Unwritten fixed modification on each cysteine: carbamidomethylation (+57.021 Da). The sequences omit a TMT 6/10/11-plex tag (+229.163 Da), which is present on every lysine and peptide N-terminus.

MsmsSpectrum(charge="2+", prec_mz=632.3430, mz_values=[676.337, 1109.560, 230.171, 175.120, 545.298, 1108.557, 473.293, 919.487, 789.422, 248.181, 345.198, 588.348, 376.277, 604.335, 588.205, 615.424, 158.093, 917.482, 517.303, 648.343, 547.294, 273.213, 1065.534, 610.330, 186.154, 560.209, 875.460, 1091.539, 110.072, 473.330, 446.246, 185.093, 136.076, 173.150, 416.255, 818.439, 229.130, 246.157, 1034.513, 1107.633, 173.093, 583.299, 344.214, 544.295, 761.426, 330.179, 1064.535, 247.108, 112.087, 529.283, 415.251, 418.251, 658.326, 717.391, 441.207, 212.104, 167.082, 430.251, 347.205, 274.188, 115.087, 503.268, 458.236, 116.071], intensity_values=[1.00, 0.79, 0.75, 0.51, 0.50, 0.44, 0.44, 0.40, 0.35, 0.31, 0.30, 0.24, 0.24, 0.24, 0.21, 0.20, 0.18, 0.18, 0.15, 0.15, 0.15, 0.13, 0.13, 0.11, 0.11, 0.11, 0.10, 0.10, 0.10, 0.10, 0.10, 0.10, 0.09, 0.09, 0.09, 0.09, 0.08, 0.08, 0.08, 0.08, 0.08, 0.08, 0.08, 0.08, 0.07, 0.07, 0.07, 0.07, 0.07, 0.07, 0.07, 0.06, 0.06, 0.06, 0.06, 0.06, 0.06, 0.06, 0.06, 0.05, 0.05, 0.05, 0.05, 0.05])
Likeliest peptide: N[+0.9840]TTEIQTAR
Match probability: 99%
Other possibilities: none in contention
Monoisotopic mass: 1262.6669 Da
Precursor error: +3.6 ppm
Source protein: Synaptic vesicular amine transporter (Slc18a2, Q8BRU6)
Protein positions: 56-64
Protein's organism: Mus musculus
Observed mass: 1262.671 Da
Interpreted peaks:
y1	175.120
y2	246.157
y3	347.205
y5	588.348
y6	717.391
y7	818.439
y8	919.487
b1	345.198
b2	446.246
b3	547.294
b4	676.337
b5	789.422
b6	917.482
y1-17	158.093
y2-17	229.130
y3-17	330.179
y4-17	458.236
b3-18	529.283
b4-18	658.326
a2	418.251
a4	648.343
a5	761.426
imm(R-17)	112.087
cleaved tag	230.171

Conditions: Species sampled: Mus musculus. Recorded for this sample: strain: C57BL/6J; material: pancreatic islets.